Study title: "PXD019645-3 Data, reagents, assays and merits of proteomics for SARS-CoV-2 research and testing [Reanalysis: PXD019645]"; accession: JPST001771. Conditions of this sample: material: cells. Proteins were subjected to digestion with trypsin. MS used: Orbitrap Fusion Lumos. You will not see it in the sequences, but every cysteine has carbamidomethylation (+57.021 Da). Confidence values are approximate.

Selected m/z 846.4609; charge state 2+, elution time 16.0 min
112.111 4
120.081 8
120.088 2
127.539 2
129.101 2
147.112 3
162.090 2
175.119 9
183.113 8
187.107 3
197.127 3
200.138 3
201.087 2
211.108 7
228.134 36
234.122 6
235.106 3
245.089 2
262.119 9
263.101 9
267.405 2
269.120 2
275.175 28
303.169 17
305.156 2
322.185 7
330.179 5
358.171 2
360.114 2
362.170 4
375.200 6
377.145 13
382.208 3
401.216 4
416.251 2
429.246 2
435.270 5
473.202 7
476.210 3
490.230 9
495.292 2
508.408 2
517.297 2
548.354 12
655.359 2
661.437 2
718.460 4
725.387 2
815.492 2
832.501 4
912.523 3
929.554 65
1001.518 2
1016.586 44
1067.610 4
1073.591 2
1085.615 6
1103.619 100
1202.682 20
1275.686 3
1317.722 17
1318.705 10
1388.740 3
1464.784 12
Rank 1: LNFDVSSPNGILLFR - 0.99
Chemical formula: C78H122N20O22
Error: +1.8 ppm
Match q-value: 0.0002
Neutral mass: 1690.907 Da
Peak assignments: F immonium 120.081; y(1) 175.119; int(VS) 187.107; a(2) 200.138; b(2)-NH3 211.108; b(2) 228.134; int(NF-CO) 234.122; int(FD-CO) 235.106; int(NF) 262.119; int(FD) 263.101; y(2)-NH3 305.156; y(2) 322.185; b(3)-NH3 358.171; int(FDV) 362.170; b(3) 375.200; int(NFD) 377.145; int(PNGI) 382.208; y(3) 435.270; b(4)-NH3 473.202; int(NFDV) 476.210; b(4) 490.230; int(PNGIL) 495.292; y(4) 548.354; y(5) 661.437; y(6) 718.460; y(7) 832.501; y(8)-NH3 912.523; y(8) 929.554; y(9) 1016.586; y(10)-H2O 1085.615; y(10) 1103.619; y(11) 1202.682; y(12) 1317.722; y(13) 1464.784